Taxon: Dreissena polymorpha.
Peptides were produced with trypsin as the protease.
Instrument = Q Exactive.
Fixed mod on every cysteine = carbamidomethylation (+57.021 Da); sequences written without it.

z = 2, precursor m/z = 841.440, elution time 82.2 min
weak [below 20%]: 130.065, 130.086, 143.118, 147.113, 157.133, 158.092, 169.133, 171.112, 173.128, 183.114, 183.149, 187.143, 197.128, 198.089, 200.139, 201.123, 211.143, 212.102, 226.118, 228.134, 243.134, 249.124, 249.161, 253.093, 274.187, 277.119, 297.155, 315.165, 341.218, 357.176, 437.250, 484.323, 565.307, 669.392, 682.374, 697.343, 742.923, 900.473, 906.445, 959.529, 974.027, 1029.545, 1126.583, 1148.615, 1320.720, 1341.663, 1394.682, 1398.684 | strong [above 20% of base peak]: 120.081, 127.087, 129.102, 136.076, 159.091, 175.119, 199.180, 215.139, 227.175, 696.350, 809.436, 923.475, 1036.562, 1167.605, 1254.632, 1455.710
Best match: ILGGSSMLNLMQYVR, 0.99
Intensity explained: 59%; Cleavages seen: 13 of 14; Measured neutral mass: 1680.865 Da; Order taken from the database: none
Ion assignments: y1 (175.119), y2 (274.187), y3 (437.250), y4 (565.307), y5 (696.350), y6 (809.436), y7 (923.475), y8 (1036.562), y9 (1167.605), y10 (1254.632), y11 (1341.663), y12 (1398.684), y13 (1455.710), b2 (227.175), b4 (341.218), y1-NH3 (158.092), y7-NH3 (906.445), a2 (199.180), internal-LG-CO (143.118), internal-LG (171.112), internal-LN-CO (200.139), internal-LN (228.134), internal-LGGS (315.165), Imm-Y (136.076)